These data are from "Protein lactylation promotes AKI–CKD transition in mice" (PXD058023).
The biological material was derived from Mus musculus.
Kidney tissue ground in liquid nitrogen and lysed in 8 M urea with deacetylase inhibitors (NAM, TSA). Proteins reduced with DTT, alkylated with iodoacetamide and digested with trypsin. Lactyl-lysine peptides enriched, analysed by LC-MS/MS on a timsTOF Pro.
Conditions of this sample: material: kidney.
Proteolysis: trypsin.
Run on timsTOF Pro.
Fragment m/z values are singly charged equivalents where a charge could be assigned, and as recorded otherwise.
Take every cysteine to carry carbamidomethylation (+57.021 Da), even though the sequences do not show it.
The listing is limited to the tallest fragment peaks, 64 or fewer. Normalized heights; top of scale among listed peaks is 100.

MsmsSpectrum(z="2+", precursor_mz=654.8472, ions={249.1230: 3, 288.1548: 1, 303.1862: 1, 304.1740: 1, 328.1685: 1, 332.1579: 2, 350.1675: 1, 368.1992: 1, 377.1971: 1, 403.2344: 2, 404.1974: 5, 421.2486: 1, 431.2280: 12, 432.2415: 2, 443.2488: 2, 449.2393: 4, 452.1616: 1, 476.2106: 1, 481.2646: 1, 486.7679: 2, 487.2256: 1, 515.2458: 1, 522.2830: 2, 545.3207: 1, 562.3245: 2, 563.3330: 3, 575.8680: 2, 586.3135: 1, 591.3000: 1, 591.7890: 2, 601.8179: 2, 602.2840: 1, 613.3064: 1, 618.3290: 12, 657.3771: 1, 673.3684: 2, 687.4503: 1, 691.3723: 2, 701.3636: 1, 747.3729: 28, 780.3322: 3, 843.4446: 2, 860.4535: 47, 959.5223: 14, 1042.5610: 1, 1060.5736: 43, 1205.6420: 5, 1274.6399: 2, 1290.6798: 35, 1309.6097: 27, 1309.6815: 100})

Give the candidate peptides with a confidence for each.
TFTVIEK(hib)CPK (0.90)

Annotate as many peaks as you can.
y(6) at 860.4535 | y(8) at 1060.5736 | y(5) at 747.3729 | y(7) at 959.5223 | y(4) at 618.3290 | b(4)-H2O at 431.2280 | y(3) at 404.1974 | b(4) at 449.2393 | b(2) at 249.1230 | TVIE internal at 443.2488 | y(8)-NH3²⁺ at 522.2830 | b(6) at 691.3723 | b(5) at 562.3245 | b(3)-H2O at 332.1579 | a(4) at 421.2486 | y(8)-H2O at 1042.5610 | b(3) at 350.1675

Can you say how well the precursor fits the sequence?
Computed m/z 654.8470, giving +0.2 ppm error.

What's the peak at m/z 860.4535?
That peak, m/z 860.4535, is y(6): the last 6 residues (IEKCPK), charge 1+.